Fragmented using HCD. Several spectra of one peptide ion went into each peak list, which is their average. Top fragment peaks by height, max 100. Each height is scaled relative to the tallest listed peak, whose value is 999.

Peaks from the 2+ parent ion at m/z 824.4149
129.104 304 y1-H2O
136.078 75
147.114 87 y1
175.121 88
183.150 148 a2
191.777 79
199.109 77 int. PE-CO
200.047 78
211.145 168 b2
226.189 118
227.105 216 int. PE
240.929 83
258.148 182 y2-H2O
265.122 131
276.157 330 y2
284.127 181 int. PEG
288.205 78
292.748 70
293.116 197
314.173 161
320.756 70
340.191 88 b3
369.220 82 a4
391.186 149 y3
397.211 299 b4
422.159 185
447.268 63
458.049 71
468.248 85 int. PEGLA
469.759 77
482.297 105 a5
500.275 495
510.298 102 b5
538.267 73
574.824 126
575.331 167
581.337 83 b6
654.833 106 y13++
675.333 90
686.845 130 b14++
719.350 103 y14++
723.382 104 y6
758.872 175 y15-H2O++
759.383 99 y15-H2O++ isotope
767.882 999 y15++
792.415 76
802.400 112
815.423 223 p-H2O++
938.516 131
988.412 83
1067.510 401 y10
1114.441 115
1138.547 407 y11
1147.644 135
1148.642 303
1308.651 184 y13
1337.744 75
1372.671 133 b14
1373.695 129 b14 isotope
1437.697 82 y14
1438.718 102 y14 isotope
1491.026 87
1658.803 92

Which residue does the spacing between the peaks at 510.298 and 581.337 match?
That is a gap of 71.039, so it matches alanine (A) (residue mass 71.037).

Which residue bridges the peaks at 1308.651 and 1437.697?
They sit 129.046 apart, and that matches glutamate (E) (residue mass 129.043).

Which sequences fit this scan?
IPEGLAGGTEGKFN[Deamidated]EK
Posterior probability: 99%

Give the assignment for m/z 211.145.
m/z 211.145 = b2; the first 2 residues (IP), charge 1+.

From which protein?
Ferrienterobactin receptor (fepA, P05825), residues 339 to 354.

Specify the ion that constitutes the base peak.
The peak at m/z 767.882 is y15++: the last 15 residues (PEGLAGGTEGKFNEK), charge 2+.

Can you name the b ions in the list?
b2, b3, b4, b5, b6 and b14.